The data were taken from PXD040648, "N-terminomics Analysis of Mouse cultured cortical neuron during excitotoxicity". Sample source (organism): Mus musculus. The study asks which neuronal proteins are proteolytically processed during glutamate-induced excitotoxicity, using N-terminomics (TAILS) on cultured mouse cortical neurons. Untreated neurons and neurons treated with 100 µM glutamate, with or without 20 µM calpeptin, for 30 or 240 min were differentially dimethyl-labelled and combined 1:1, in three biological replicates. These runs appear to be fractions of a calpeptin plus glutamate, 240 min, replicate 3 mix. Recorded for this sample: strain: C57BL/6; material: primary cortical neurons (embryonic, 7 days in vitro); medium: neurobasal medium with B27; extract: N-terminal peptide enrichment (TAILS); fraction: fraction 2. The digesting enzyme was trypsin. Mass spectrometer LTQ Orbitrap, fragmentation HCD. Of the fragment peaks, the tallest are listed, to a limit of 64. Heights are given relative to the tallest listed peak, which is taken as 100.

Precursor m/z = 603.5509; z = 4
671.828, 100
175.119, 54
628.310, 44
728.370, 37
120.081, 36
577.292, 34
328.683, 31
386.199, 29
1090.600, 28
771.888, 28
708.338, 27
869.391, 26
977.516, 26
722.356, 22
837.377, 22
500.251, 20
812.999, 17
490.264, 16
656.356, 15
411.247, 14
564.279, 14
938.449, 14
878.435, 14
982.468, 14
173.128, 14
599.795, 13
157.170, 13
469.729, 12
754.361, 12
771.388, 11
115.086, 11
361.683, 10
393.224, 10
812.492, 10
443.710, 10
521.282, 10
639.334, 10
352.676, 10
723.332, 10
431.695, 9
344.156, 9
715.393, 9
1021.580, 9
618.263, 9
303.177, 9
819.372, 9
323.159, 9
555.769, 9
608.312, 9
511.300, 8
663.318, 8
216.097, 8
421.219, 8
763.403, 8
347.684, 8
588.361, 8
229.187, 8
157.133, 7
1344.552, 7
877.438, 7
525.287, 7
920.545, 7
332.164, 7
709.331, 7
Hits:
* [Dimethyl]-NLHQSNFSLSGAQIDDNNPRR, good, 90%
Modified residues: dimethylation on the N-terminus
Theoretical neutral mass: 2410.1738 Da
Precursor mass error: +0.3 ppm
Bond coverage: 15 of 20
Taxon: Mus musculus
Measured neutral mass: 2410.174 Da
Identified fragments:
a1+	115.086
imm F	120.081
y1+	175.119
int. QS	216.097
y5++	328.683
int. SGAQ	344.156
b6-H2O++	352.676
b6++	361.683
y6++	386.199
b3+	393.224
y3-NH3+	411.247
y7++	443.710
b8-H2O++	469.729
y8++	500.251
b4+	521.282
y4-NH3+	525.287
y9-NH3++	555.769
y9++	564.279
y10++	599.795
b5+	608.312
y11++	628.310
y5-NH3+	639.334
y5+	656.356
y12-NH3++	663.318
y12++	671.828
b6+	722.356
y13++	728.370
y6-NH3+	754.361
b14++	763.403
y6+	771.388
y14++	771.888
y7-NH3+	869.391
b8-H2O+	938.449
y8-NH3+	982.468